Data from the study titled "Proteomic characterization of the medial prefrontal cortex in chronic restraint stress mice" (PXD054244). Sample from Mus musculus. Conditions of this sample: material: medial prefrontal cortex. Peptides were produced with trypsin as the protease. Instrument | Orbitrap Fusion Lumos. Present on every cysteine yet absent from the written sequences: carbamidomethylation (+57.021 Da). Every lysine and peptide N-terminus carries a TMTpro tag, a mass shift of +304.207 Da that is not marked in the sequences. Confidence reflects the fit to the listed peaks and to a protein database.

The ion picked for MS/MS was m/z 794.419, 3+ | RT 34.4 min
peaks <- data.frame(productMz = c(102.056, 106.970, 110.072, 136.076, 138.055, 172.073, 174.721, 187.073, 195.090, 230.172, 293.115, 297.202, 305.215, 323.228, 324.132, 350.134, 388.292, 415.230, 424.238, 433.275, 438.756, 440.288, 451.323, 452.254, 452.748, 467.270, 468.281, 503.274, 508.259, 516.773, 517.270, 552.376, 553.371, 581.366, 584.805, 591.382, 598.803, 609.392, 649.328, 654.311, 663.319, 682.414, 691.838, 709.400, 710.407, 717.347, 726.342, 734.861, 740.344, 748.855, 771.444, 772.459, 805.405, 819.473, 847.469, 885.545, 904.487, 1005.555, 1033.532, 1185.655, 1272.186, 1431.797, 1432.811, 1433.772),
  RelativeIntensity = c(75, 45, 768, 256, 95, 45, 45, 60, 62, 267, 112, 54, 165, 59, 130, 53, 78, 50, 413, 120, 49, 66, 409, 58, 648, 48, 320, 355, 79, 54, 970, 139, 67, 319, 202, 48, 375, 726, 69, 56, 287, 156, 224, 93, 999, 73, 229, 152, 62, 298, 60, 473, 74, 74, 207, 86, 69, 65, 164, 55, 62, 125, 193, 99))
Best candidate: YLEHGEYEGNLYGTK
Conf.: 0.99
Modifications: only the fixed ones | Molecular formula: C96[13C]14H163N21[15N]4O33 | Share of listed intensity explained: 78% | Cleavages seen: 14 of 14 | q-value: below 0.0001 | Protein: Protein PALS2 (Pals2, Q9JLB0) | Organism: Mus musculus
Fragment assignments:
m/z 102.056: imm(E)
m/z 110.072: imm(H)
m/z 136.076: imm(Y)
m/z 172.073: int GN
m/z 187.073: int GE
m/z 195.090: int HG
m/z 293.115: int EY
m/z 305.215: cleaved tag
m/z 324.132: int EHG
m/z 350.134: int GEY
m/z 415.230: b4-H2O 2+
m/z 424.238: b4 2+
m/z 440.288: a1
m/z 451.323: y1
m/z 452.748: b5 2+
m/z 468.281: b1
m/z 508.259: b6-H2O 2+
m/z 517.270: b6 2+
m/z 552.376: y2
m/z 553.371: a2
m/z 581.366: b2
m/z 591.382: y3-H2O
m/z 598.803: b7 2+
m/z 609.392: y3
m/z 654.311: b8-H2O 2+
m/z 663.319: b8 2+
m/z 682.414: a3
m/z 691.838: b9 2+
m/z 710.407: b3
m/z 740.344: b10-NH3 2+
m/z 748.855: b10 2+
m/z 772.459: y4
m/z 805.405: b11 2+
m/z 819.473: a4
m/z 847.469: b4
m/z 885.545: y5
m/z 904.487: b5
m/z 1033.532: b6
m/z 1185.655: y8